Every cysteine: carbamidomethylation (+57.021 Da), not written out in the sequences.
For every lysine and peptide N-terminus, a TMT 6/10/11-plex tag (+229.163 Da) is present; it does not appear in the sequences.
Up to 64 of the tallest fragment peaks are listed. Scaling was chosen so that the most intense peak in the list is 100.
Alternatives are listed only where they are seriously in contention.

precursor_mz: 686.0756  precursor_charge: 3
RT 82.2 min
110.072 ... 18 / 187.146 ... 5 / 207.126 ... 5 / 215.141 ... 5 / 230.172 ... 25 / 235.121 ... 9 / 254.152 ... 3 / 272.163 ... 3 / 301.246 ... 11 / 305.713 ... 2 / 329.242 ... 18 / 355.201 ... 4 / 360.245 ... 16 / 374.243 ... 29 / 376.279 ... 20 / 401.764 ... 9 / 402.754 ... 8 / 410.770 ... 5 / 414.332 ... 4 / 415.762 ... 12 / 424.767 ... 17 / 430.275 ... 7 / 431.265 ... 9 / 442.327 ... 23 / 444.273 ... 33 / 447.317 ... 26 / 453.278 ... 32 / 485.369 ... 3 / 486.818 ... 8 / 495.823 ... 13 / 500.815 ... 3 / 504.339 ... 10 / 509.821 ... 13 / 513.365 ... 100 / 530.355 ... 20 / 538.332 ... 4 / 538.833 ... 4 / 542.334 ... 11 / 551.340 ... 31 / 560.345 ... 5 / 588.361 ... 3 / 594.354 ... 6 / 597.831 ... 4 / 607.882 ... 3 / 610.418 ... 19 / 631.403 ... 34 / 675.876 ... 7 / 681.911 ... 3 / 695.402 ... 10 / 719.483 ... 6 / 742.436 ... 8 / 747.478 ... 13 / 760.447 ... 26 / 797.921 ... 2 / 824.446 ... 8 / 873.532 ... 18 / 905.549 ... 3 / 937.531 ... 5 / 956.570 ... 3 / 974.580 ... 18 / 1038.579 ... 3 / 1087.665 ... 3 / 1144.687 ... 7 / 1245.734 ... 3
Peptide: VIAPHTGLTLETM(+15.99)AK 0.99
Monoisotopic mass: 2055.1804 Da | Matched intensity: 82% | Backbone bonds with an ion: 14 of 14 | Taxon: Desulfitobacterium hafniense | Neutral mass: 2055.205 Da | Order not fixed by the main ion series: none
Annotation:
| m/z | ion |
|---|---|
| 376.279 | y1 |
| 447.317 | y2 |
| 594.354 | y3 |
| 695.402 | y4 |
| 824.446 | y5 |
| 937.531 | y6 |
| 1038.579 | y7 |
| 329.242 | b1 |
| 442.327 | b2 |
| 513.365 | b3 |
| 610.418 | b4 |
| 747.478 | b5 |
| 374.243 | b5++ |
| 424.767 | b6++ |
| 905.549 | b7 |
| 453.278 | b7++ |
| 509.821 | b8++ |
| 560.345 | b9++ |
| 530.355 | y3-CH4SO |
| 631.403 | y4-CH4SO |
| 760.447 | y5-CH4SO |
| 873.532 | y6-CH4SO |
| 974.580 | y7-CH4SO |
| 1087.665 | y8-CH4SO |
| 1144.687 | y9-CH4SO |
| 1245.734 | y10-CH4SO |
| 415.762 | b6-H2O++ |
| 444.273 | b7-H2O++ |
| 500.815 | b8-H2O++ |
| 551.340 | b9-H2O++ |
| 607.882 | b10-H2O++ |
| 301.246 | a1 |
| 414.332 | a2 |
| 485.369 | a3 |
| 719.483 | a5 |
| 187.146 | internal LT-CO |
| 207.126 | internal PH-CO |
| 215.141 | internal LT |
| 235.121 | internal PH |
| 254.152 | internal TGL-H2O |
| 272.163 | internal TGL |
| 110.072 | immonium H |
| 230.172 | cleaved tag |

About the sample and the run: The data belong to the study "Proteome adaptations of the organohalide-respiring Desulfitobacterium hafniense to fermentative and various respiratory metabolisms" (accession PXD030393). Taxonomy: Desulfitobacterium hafniense DCB-2. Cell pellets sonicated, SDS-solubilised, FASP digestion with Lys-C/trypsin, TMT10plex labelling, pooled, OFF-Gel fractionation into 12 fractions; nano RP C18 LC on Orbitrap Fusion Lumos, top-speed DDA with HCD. Conditions of this sample: strain: DCB-2; material: cells; extract: OFF-Gel peptide fraction; fraction: 09. Digested with trypsin. MS2 spectra: HCD, acquired on Orbitrap Fusion Lumos.